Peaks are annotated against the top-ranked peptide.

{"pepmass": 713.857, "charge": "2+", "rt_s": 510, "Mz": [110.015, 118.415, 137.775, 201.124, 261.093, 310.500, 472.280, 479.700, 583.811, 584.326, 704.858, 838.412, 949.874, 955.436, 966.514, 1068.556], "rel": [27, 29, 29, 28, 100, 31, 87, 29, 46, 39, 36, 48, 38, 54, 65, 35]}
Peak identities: 472.280: y4 | 838.412: y7 +DNH | 966.514: y8 +K | 583.811: y10^2+ +VT | 261.093: b2 +ME | 955.436: b8 | 704.858: precursor-H2O^2+ | 201.124: internal VT
Plausible peptides:
1) MEVTKDNHPVEK, very likely
Calculated monoisotopic mass: 1425.6922 Da
Share of listed intensity explained: 64%
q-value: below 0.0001
Observed mass: 1425.699 Da
Residues the ladder does not order: M1-E2, V3-T4, D6-H8, P9-K12

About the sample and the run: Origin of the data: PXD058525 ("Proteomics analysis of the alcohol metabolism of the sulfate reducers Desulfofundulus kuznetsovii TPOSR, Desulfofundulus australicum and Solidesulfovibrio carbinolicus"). The sample: material: cells; genotype: wild type; treatment: electron donor: methanol; dose: 20 mM; medium: sulfate basal medium with cobalt and vitamin B12; time: mid-exponential phase. The proteins were cleaved with trypsin. For these measurements the instrument was Orbitrap Exploris 480 and fragmentation was done by HCD.